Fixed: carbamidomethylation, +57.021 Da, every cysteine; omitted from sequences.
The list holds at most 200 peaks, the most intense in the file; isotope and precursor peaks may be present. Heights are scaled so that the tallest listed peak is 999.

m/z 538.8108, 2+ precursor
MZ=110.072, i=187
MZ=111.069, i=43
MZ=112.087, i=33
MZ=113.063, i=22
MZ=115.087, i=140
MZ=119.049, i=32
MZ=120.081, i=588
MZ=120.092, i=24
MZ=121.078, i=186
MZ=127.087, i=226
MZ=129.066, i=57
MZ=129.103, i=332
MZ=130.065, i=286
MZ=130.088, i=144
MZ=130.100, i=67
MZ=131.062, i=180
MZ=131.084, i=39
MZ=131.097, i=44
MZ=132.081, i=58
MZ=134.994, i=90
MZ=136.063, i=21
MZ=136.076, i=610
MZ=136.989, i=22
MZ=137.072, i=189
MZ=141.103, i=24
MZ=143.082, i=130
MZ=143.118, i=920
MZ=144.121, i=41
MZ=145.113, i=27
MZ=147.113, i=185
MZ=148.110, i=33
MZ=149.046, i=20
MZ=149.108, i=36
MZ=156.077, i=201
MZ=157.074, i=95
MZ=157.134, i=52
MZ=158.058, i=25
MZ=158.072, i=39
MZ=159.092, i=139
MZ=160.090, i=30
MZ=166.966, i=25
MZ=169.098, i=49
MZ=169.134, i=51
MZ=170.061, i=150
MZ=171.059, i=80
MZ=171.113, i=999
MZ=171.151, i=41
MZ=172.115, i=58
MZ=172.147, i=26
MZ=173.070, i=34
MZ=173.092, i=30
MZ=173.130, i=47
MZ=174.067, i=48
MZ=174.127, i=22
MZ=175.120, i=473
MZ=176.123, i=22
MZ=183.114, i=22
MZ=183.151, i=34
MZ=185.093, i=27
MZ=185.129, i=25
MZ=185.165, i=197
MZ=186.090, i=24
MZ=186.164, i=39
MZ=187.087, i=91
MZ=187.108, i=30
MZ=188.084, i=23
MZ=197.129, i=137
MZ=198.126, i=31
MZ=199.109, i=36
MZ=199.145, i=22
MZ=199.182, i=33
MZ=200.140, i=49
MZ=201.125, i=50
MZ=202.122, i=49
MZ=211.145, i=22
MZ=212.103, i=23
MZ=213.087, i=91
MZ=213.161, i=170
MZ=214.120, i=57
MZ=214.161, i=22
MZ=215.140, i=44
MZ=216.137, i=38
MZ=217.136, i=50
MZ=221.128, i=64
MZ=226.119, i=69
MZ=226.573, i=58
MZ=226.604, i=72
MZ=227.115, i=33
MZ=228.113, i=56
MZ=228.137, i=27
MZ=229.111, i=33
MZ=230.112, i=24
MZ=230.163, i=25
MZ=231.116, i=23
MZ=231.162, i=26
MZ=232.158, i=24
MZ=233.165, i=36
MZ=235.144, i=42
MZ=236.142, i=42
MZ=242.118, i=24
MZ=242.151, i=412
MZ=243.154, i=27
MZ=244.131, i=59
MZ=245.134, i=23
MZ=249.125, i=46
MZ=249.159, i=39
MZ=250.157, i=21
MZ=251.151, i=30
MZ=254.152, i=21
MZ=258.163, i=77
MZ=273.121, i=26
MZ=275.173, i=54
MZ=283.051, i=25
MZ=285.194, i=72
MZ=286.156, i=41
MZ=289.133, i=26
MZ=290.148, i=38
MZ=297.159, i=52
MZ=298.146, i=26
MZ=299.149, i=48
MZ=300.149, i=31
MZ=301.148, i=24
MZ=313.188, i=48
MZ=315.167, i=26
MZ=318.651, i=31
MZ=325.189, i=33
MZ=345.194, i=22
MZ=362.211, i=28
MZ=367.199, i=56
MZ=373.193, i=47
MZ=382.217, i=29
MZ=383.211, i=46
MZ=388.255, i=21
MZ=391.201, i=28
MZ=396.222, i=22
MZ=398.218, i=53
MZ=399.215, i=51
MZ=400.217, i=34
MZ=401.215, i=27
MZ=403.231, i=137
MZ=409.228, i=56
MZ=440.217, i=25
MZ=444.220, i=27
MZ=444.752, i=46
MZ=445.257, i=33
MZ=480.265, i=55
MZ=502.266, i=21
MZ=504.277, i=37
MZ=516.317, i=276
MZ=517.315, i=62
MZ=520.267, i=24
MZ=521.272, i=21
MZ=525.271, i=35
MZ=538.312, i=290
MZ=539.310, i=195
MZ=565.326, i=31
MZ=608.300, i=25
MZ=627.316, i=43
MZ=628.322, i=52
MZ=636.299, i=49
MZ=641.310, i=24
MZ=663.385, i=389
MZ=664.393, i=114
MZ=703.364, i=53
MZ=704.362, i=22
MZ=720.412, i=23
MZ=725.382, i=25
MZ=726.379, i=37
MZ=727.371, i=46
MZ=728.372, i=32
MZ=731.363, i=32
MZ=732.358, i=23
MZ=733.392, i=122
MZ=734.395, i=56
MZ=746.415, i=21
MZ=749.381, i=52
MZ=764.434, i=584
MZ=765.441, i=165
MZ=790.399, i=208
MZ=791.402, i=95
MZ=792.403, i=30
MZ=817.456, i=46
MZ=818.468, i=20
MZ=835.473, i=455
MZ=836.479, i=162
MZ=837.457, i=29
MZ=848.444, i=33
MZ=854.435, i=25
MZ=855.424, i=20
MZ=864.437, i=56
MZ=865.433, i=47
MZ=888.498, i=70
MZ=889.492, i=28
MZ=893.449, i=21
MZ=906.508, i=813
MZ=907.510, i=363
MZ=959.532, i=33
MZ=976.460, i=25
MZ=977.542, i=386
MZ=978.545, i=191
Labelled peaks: y1 at 175.120; y2 at 290.148; y3 at 403.231; y4 at 516.317; y5 at 663.385; y6 at 764.434; y7 at 835.473; y8 at 906.508; y9 at 977.542; b2 at 171.113; b3 at 242.151; b4 at 313.188; y2-17 at 273.121; y7-18 at 817.456; y8-18 at 888.498; y8-18(2+) at 444.752; y9-18 at 959.532; b5-18 at 396.222; a2 at 143.118; a4 at 285.194; int AA-28 at 115.087; int AA at 143.082; int AT at 173.092; int AAA at 214.120; int TF-28 at 221.128; int AAT-18 at 226.119; int TF-18 at 231.116; int AAT at 244.131; int TF at 249.125; int AAAT at 315.167; int TFI at 362.211; int AATF at 391.201; Imm-R-17 at 112.087; Imm-F at 120.081; a2 isotope at 144.121; b2 isotope at 172.115; y1 isotope at 176.123; b3 isotope at 243.154; int AAT isotope at 245.134; y8-18(2+) isotope at 445.257; y5 isotope at 664.393; y6 isotope at 765.441; y7 isotope at 836.479; y8 isotope at 907.510; y9 isotope at 978.545
Call: VAAATFIIDR 0.99
Formula: C49H81N13O14
Monoisotopic mass: 1075.6026 Da
Precursor error: +4.1 ppm
Explained intensity: 48%
Backbone bonds with an ion: 9 of 9
Order taken from the database: none

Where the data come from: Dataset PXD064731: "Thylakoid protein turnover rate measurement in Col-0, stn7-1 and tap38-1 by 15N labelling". The sample originates from Arabidopsis thaliana. Enzyme: trypsin. Spectra from Orbitrap Exploris 240, fragmentation method HCD.